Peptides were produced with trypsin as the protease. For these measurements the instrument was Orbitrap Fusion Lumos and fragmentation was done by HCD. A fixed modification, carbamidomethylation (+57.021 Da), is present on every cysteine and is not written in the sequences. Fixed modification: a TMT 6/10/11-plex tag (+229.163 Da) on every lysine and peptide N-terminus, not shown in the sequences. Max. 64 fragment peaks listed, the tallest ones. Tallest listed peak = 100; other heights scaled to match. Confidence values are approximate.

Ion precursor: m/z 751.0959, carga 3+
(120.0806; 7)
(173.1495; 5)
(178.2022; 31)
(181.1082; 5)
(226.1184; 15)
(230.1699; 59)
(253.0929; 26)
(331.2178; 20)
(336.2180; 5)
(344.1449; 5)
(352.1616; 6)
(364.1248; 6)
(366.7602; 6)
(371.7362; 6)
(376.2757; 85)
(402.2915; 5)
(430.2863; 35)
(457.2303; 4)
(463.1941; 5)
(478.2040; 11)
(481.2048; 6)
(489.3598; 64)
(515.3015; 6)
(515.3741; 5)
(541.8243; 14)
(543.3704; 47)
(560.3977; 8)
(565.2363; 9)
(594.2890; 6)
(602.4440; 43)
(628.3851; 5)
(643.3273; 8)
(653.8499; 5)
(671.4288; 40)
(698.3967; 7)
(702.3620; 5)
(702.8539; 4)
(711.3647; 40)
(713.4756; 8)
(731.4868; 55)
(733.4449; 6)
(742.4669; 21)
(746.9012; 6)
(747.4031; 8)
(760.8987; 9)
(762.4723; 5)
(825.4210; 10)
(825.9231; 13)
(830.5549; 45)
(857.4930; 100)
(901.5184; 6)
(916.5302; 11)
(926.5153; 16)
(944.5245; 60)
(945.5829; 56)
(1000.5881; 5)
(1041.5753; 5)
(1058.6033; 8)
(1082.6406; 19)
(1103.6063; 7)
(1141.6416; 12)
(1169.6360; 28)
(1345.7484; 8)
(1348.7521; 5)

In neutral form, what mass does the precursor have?
Neutral mass: 2250.266 Da; formula: (m/z − 1.00728) × 3.

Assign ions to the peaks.
376.28 is y1 | 489.36 is y2 | 602.44 is y3 | 731.49 is y4 | 830.55 is y5 | 945.58 is y6 | 1082.64 is y7 | 541.82 is y7^2+ | 331.22 is b1 | 430.29 is b2 | 543.37 is b3 | 671.43 is b4 | 742.47 is b5 | 857.49 is b6 | 944.52 is b7 | 1041.58 is b8 | 1169.64 is b9 | 653.85 is b10^2+ | 711.36 is b11^2+ | 760.90 is b12^2+ | 825.42 is b13^2+ | 713.48 is y4-H2O | 746.90 is y11-NH3^2+ | 926.52 is b7-H2O | 702.36 is b11-H2O^2+ | 702.85 is b11-NH3^2+ | 402.29 is a2 | 515.37 is a3 | 916.53 is a7 | 1141.64 is a9 | 226.12 is internal PQ | 253.09 is internal HD | 344.14 is internal DVE | 352.16 is internal HDV | 457.23 is internal DVEI | 478.20 is internal PQHD | 481.20 is internal HDVE | 230.17 is intact tag | 747.40 is y11-NH3^2+ iso1 | 825.92 is b13^2+ iso1

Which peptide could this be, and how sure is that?
#1 TVLQADSPQHDVEILK [0.99]

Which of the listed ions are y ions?
y1, y2, y3, y4, y5, y6 and y7.

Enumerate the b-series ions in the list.
b1, b2, b3, b4, b5, b6, b7, b8, b9, b10, b11, b12 and b13.